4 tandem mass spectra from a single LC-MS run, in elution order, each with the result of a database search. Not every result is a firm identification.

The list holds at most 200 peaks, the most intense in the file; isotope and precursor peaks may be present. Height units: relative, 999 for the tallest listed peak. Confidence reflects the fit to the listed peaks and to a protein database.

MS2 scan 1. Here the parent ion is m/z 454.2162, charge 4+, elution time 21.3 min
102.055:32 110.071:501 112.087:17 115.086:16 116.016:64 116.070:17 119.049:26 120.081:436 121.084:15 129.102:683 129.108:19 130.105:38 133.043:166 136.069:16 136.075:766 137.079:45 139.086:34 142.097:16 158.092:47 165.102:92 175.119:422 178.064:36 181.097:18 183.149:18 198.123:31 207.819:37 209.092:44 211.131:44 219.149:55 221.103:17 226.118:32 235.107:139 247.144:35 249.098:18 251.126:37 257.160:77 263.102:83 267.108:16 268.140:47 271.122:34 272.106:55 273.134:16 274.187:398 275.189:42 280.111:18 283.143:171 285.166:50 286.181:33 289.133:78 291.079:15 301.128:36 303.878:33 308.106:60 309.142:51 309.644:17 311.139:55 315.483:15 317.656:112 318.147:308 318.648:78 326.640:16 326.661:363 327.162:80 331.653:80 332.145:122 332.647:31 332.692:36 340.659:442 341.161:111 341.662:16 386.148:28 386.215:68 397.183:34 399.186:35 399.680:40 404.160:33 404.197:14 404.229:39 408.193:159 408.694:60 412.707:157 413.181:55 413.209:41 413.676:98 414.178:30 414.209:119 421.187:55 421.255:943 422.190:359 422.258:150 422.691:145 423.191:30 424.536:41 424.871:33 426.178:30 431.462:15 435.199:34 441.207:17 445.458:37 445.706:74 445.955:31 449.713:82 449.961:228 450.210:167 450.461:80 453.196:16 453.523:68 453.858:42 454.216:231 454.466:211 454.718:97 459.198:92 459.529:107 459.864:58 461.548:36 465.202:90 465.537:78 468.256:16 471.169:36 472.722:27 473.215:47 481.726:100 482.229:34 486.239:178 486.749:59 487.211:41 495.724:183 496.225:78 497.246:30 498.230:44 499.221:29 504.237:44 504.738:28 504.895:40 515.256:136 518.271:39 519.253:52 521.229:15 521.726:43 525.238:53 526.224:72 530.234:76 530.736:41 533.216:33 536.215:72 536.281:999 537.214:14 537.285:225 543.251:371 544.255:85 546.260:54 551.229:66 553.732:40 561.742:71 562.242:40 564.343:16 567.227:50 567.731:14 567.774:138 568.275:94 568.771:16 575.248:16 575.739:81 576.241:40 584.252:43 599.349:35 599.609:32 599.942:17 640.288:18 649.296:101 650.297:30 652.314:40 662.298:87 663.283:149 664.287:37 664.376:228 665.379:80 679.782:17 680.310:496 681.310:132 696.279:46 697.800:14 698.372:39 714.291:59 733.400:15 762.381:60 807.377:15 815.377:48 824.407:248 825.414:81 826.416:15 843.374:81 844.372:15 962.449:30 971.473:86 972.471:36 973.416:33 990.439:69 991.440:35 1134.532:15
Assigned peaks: [(175.12, "y1"), (274.19, "y2"), (421.26, "y3"), (211.13, "y3²⁺"), (536.28, "y4"), (664.38, "y5"), (332.69, "y5²⁺"), (824.41, "y6"), (412.71, "y6²⁺"), (971.47, "y7"), (486.24, "y7²⁺"), (1134.53, "y8"), (567.77, "y8²⁺"), (424.54, "y9³⁺"), (285.17, "b2"), (414.21, "b3"), (543.25, "b4"), (680.31, "b5"), (340.66, "b5²⁺"), (843.37, "b6"), (422.19, "b6²⁺"), (990.44, "b7"), (495.72, "b7²⁺"), (575.74, "b8²⁺"), (465.20, "b10³⁺"), (158.09, "y1-NH3"), (257.16, "y2-NH3"), (404.23, "y3-NH3"), (518.27, "y4-H2O"), (519.25, "y4-NH3"), (807.38, "y6-NH3"), (404.20, "y6-NH3²⁺"), (268.14, "b2-NH3"), (397.18, "b3-NH3"), (525.24, "b4-H2O"), (526.22, "b4-NH3"), (662.30, "b5-H2O"), (663.28, "b5-NH3"), (331.65, "b5-H2O²⁺"), (332.15, "b5-NH3²⁺"), (413.18, "b6-H2O²⁺"), (413.68, "b6-NH3²⁺"), (973.42, "b7-NH3"), (487.21, "b7-NH3²⁺"), (567.23, "b8-NH3²⁺"), (386.22, "a3"), (515.26, "a4"), (652.31, "a5"), (815.38, "a6"), (962.45, "a7"), (449.71, "parent-H2O⁴⁺"), (449.96, "parent-NH3⁴⁺"), (454.22, "parent⁴⁺"), (219.15, "int. FV-CO"), (235.11, "int. DF-CO"), (247.14, "int. FV"), (249.10, "int. EH-H2O"), (263.10, "int. DF"), (267.11, "int. EH"), (273.13, "int. HY-CO"), (280.11, "int. FC[+57.0215]-CO"), (283.14, "int. YF-CO"), (289.13, "int. C[+57.0215]K"), (301.13, "int. HY"), (308.11, "int. FC[+57.0215]"), (311.14, "int. YF"), (404.16, "int. C[+57.0215]KD"), (471.17, "int. YFC[+57.0215]"), (551.23, "int. FC[+57.0215]KD"), (102.06, "imm E"), (110.07, "imm H"), (112.09, "imm R-NH3"), (120.08, "imm F"), (133.04, "imm C(cam)"), (136.08, "imm Y"), (121.08, "imm F isotope"), (137.08, "imm Y isotope"), (275.19, "y2 isotope"), (332.65, "b5-NH3²⁺ isotope"), (341.16, "b5²⁺ isotope"), (341.66, "b5²⁺ 2nd isotope"), (413.21, "y6²⁺ isotope"), (414.18, "b6-NH3²⁺ isotope"), (422.26, "y3 isotope"), (422.69, "b6²⁺ isotope"), (423.19, "b6²⁺ 2nd isotope"), (424.87, "y9³⁺ isotope"), (450.21, "parent-NH3⁴⁺ isotope"), (450.46, "parent-NH3⁴⁺ 2nd isotope"), (454.47, "parent⁴⁺ isotope"), (454.72, "parent⁴⁺ 2nd isotope"), (465.54, "b10³⁺ isotope"), (496.23, "b7²⁺ isotope"), (537.29, "y4 isotope"), (544.26, "b4 isotope"), (567.73, "b8-NH3²⁺ isotope"), (568.28, "y8²⁺ isotope"), (568.77, "y8²⁺ 2nd isotope"), (576.24, "b8²⁺ isotope"), (664.29, "b5-NH3 isotope"), (665.38, "y5 isotope"), (681.31, "b5 isotope"), (825.41, "y6 isotope"), (826.42, "y6 2nd isotope"), (844.37, "b6 isotope"), (972.47, "y7 isotope"), (991.44, "b7 isotope")]
Best hit: QREEHYFC[+57.0215]KDFVR
ID confidence: near certain
Modified residues: carbamidomethylation on C8
Protein match: ADP-ribose glycohydrolase MACROD1 (MACROD1, Q9BQ69)
Species: Homo sapiens

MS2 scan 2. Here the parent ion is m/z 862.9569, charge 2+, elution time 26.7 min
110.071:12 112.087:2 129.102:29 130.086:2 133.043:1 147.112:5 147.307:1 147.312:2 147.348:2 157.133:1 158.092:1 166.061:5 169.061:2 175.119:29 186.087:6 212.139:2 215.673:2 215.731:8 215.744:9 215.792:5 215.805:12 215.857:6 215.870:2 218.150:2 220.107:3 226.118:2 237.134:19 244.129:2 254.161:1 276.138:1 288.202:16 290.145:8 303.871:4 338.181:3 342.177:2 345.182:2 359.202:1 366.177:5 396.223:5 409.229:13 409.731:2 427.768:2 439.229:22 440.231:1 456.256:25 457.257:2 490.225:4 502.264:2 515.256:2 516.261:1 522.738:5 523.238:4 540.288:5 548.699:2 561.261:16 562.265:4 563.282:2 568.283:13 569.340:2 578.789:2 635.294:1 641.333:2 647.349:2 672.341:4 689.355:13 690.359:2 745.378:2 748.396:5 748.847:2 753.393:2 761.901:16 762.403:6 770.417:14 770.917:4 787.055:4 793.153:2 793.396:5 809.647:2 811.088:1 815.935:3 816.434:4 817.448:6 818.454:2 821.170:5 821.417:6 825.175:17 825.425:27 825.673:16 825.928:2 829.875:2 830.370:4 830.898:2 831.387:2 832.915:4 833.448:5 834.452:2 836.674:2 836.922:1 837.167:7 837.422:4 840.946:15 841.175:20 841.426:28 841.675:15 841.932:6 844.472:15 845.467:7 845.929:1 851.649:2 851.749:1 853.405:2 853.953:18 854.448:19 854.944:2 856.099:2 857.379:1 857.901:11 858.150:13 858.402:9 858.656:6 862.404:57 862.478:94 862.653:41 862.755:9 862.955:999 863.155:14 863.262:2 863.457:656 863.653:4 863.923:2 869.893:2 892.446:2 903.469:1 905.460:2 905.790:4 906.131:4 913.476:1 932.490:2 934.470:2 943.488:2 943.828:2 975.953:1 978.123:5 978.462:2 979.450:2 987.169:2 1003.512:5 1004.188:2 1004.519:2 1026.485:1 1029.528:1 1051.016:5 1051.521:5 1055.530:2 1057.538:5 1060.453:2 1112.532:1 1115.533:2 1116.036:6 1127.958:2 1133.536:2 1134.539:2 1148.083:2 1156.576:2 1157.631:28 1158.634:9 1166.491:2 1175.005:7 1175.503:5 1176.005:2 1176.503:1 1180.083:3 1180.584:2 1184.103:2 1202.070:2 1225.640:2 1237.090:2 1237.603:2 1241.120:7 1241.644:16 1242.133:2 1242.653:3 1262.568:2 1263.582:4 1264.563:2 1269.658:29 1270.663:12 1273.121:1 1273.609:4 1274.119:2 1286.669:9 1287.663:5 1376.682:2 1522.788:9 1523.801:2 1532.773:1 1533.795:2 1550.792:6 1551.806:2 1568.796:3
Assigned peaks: [(175.12, "y1"), (359.20, "y3"), (456.26, "y4"), (569.34, "y5"), (833.45, "y7"), (1157.63, "y10"), (1286.67, "y11"), (770.42, "y13²⁺"), (186.09, "b2"), (568.28, "b5"), (793.40, "b7"), (1055.53, "b9"), (1156.58, "b10"), (578.79, "b10²⁺"), (1269.66, "b11"), (1550.79, "b14"), (342.18, "y3-NH3"), (439.23, "y4-NH3"), (1522.79, "y13-NH3"), (761.90, "y13-NH3²⁺"), (169.06, "b2-NH3"), (1532.77, "b14-H2O"), (158.09, "a2"), (540.29, "a5"), (853.95, "parent-H2O²⁺"), (862.96, "parent²⁺"), (112.09, "imm R-NH3"), (440.23, "y4-NH3 isotope"), (457.26, "y4 isotope"), (762.40, "y13-NH3²⁺ isotope"), (770.92, "y13²⁺ isotope"), (834.45, "y7 isotope"), (854.45, "parent-H2O²⁺ isotope"), (854.94, "parent-H2O²⁺ 2nd isotope"), (863.46, "parent²⁺ isotope"), (1158.63, "y10 isotope"), (1270.66, "b11 isotope"), (1287.66, "y11 isotope"), (1523.80, "y13-NH3 isotope"), (1551.81, "b14 isotope")]
Best hit: GQPREPQVYTLPPSR
ID confidence: near certain
Modified residues: none

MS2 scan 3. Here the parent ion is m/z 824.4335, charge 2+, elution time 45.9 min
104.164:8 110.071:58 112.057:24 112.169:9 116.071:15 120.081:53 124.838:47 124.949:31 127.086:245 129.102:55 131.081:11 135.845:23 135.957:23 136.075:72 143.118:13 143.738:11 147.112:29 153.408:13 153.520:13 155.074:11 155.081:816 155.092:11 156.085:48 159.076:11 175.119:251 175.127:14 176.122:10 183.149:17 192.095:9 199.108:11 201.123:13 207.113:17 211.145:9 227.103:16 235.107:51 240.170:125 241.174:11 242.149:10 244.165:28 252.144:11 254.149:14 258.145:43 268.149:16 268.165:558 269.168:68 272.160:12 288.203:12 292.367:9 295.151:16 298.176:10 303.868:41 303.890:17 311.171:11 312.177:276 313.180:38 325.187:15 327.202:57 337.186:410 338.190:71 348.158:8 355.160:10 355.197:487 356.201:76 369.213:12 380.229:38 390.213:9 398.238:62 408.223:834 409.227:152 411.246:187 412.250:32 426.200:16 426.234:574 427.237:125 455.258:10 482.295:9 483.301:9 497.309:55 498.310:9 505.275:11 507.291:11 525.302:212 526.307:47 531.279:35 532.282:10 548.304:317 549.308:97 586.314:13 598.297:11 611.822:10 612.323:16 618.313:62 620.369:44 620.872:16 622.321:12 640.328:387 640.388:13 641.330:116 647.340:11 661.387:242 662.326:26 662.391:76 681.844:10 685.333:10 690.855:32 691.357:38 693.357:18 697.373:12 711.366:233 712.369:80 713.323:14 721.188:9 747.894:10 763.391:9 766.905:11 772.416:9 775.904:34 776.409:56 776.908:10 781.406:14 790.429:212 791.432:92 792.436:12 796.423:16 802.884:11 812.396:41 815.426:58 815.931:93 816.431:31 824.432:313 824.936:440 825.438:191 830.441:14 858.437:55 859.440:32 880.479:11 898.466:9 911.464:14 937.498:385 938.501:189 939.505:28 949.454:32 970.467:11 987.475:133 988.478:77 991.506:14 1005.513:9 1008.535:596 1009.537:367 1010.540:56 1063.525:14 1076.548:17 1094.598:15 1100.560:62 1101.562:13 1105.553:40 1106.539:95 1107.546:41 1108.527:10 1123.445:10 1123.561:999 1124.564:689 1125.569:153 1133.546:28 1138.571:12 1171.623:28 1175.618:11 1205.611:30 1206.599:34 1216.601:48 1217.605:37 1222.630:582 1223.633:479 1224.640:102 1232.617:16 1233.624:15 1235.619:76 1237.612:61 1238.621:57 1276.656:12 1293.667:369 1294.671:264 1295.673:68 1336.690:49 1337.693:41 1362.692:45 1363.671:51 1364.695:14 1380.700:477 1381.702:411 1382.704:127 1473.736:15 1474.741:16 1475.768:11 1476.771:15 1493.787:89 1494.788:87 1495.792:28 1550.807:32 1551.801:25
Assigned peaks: [(175.12, "y1"), (288.20, "y2"), (661.39, "y5"), (790.43, "y6"), (1008.54, "y8"), (1123.56, "y9"), (1222.63, "y10"), (611.82, "y10²⁺"), (159.08, "b2"), (258.15, "b3"), (426.23, "b5"), (525.30, "b6"), (640.33, "b7"), (858.44, "b9"), (987.48, "b10"), (1473.74, "b14"), (772.42, "y6-H2O"), (991.51, "y8-NH3"), (1105.55, "y9-H2O"), (1106.54, "y9-NH3"), (1205.61, "y10-NH3"), (311.17, "b4-H2O"), (408.22, "b5-H2O"), (507.29, "b6-H2O"), (622.32, "b7-H2O"), (131.08, "a2"), (398.24, "a5"), (497.31, "a6"), (830.44, "a9"), (815.43, "parent-H2O²⁺"), (824.43, "parent²⁺"), (268.17, "int. VAP"), (325.19, "int. GVAP"), (348.16, "int. FAE"), (120.08, "imm F"), (176.12, "y1 isotope"), (269.17, "int. VAP isotope"), (409.23, "b5-H2O isotope"), (427.24, "b5 isotope"), (498.31, "a6 isotope"), (526.31, "b6 isotope"), (641.33, "b7 isotope"), (662.39, "y5 isotope"), (791.43, "y6 isotope"), (792.44, "y6 2nd isotope"), (815.93, "parent-H2O²⁺ isotope"), (816.43, "parent-H2O²⁺ 2nd isotope"), (824.94, "parent²⁺ isotope"), (825.44, "parent²⁺ 2nd isotope"), (859.44, "b9 isotope"), (988.48, "b10 isotope"), (1009.54, "y8 isotope"), (1010.54, "y8 2nd isotope"), (1107.55, "y9-NH3 isotope"), (1124.56, "y9 isotope"), (1125.57, "y9 2nd isotope"), (1223.63, "y10 isotope"), (1224.64, "y10 2nd isotope"), (1474.74, "b14 isotope")]
Best hit: TGVAPVDFAENMKLR
ID confidence: toss-up

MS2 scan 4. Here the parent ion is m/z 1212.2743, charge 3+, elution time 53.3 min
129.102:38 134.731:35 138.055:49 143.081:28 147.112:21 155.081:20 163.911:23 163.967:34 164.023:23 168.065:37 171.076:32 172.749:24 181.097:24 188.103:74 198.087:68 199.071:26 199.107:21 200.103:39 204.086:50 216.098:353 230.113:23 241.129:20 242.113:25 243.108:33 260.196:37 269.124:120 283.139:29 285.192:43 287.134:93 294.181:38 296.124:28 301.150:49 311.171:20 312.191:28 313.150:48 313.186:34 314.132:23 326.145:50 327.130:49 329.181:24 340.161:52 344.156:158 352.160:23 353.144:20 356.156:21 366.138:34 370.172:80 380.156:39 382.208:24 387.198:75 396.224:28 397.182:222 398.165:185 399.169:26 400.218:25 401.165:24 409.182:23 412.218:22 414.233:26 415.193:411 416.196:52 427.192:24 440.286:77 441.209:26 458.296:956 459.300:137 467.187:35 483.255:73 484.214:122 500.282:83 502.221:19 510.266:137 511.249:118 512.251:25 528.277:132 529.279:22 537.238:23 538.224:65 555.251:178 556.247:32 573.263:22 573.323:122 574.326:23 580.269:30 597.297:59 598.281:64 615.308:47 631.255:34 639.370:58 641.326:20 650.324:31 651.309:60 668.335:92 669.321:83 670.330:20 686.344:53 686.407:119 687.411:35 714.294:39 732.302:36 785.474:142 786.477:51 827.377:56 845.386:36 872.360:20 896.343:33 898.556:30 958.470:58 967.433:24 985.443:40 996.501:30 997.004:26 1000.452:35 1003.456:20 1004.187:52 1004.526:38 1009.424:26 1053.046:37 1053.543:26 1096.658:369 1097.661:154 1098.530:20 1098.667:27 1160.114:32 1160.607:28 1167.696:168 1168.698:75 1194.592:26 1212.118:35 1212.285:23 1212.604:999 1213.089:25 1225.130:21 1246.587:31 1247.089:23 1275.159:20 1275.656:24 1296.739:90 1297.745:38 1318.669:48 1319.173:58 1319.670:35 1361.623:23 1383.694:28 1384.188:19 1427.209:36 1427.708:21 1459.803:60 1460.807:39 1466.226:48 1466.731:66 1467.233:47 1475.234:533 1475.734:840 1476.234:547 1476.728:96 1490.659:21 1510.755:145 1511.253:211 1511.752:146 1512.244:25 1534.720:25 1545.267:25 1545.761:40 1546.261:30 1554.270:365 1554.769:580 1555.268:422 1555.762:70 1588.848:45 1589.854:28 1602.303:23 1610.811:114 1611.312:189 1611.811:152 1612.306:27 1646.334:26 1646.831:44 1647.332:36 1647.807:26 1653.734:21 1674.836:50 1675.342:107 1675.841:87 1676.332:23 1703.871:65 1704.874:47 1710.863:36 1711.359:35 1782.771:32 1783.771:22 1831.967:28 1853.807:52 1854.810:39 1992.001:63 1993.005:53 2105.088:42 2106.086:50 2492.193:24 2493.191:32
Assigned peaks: [(147.11, "y1"), (260.20, "y2"), (458.30, "y4"), (573.32, "y5"), (686.41, "y6"), (785.47, "y7"), (898.56, "y8"), (1096.66, "y10"), (1167.70, "y11"), (1296.74, "y12"), (1459.80, "y13"), (1588.85, "y14"), (1703.87, "y15"), (1831.97, "y16"), (1992.00, "y17"), (996.50, "y17²⁺"), (2105.09, "y18"), (1053.05, "y18²⁺"), (1160.11, "y20²⁺"), (1275.16, "y22²⁺"), (1318.67, "y23²⁺"), (1475.23, "y26²⁺"), (1510.76, "y27²⁺"), (1554.27, "y28²⁺"), (1610.81, "y29²⁺"), (1646.33, "y30²⁺"), (1674.84, "y31²⁺"), (216.10, "b2"), (287.13, "b3"), (344.16, "b4"), (415.19, "b5"), (528.28, "b6"), (615.31, "b7"), (686.34, "b8"), (129.10, "y1-H2O"), (440.29, "y4-H2O"), (1545.27, "y28-H2O²⁺"), (1602.30, "y29-NH3²⁺"), (198.09, "b2-H2O"), (199.07, "b2-NH3"), (269.12, "b3-H2O"), (326.15, "b4-H2O"), (327.13, "b4-NH3"), (397.18, "b5-H2O"), (398.17, "b5-NH3"), (510.27, "b6-H2O"), (511.25, "b6-NH3"), (597.30, "b7-H2O"), (598.28, "b7-NH3"), (668.34, "b8-H2O"), (669.32, "b8-NH3"), (188.10, "a2"), (387.20, "a5"), (500.28, "a6"), (181.10, "int. PT-H2O"), (199.11, "int. PT"), (200.10, "int. AGA"), (230.11, "int. TAG"), (294.18, "int. PTI-H2O"), (296.12, "int. PSE-H2O"), (301.15, "int. TAGA"), (312.19, "int. PTI"), (313.19, "int. AGAI"), (314.13, "int. PSE"), (329.18, "int. GAIS"), (401.17, "int. PSES"), (631.26, "int. PSESTE"), (639.37, "int. PTIVLD"), (399.17, "b5-NH3 isotope"), (416.20, "b5 isotope"), (459.30, "y4 isotope"), (512.25, "b6-NH3 isotope"), (529.28, "b6 isotope"), (574.33, "y5 isotope"), (670.33, "b8-NH3 isotope"), (687.41, "y6 isotope"), (786.48, "y7 isotope"), (997.00, "y17²⁺ isotope"), (1053.54, "y18²⁺ isotope"), (1097.66, "y10 isotope"), (1098.67, "y10 2nd isotope"), (1160.61, "y20²⁺ isotope"), (1168.70, "y11 isotope"), (1275.66, "y22²⁺ isotope"), (1297.75, "y12 isotope"), (1319.17, "y23²⁺ isotope"), (1319.67, "y23²⁺ 2nd isotope"), (1460.81, "y13 isotope"), (1475.73, "y26²⁺ isotope"), (1476.23, "y26²⁺ 2nd isotope"), (1476.73, "y26²⁺ 3rd isotope"), (1511.25, "y27²⁺ isotope"), (1511.75, "y27²⁺ 2nd isotope"), (1512.24, "y27²⁺ 3rd isotope"), (1545.76, "y28-H2O²⁺ isotope"), (1546.26, "y28-H2O²⁺ 2nd isotope"), (1554.77, "y28²⁺ isotope"), (1555.27, "y28²⁺ 2nd isotope"), (1555.76, "y28²⁺ 3rd isotope"), (1589.85, "y14 isotope"), (1611.31, "y29²⁺ isotope"), (1611.81, "y29²⁺ 2nd isotope"), (1612.31, "y29²⁺ 3rd isotope"), (1646.83, "y30²⁺ isotope"), (1647.33, "y30²⁺ 2nd isotope"), (1675.34, "y31²⁺ isotope"), (1675.84, "y31²⁺ 2nd isotope"), (1676.33, "y31²⁺ 3rd isotope"), (1704.87, "y15 isotope"), (1993.01, "y17 isotope"), (2106.09, "y18 isotope")]
Best hit: NTAGAISAPSESTETIIC[+57.0215]KDEYEAPTIVLDPTIK
ID confidence: near certain
Modified residues: carbamidomethylation on C18
Protein match: Titin (TTN, Q8WZ42)
Species: Homo sapiens

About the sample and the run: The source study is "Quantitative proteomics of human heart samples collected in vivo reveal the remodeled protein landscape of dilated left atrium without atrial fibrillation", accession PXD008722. Biological source: Homo sapiens. Tissue homogenized, TCA precipitated, reduced/alkylated, Lys-C/trypsin in-solution digest, C18 SepPak desalting, high-pH reversed-phase prefractionation into 12 fractions; nano-LC C18 1 h gradient, Q Exactive HF, positive ESI, data-dependent Top12 HCD. Proteolysis was carried out with trypsin. Which fragmentation method? HCD.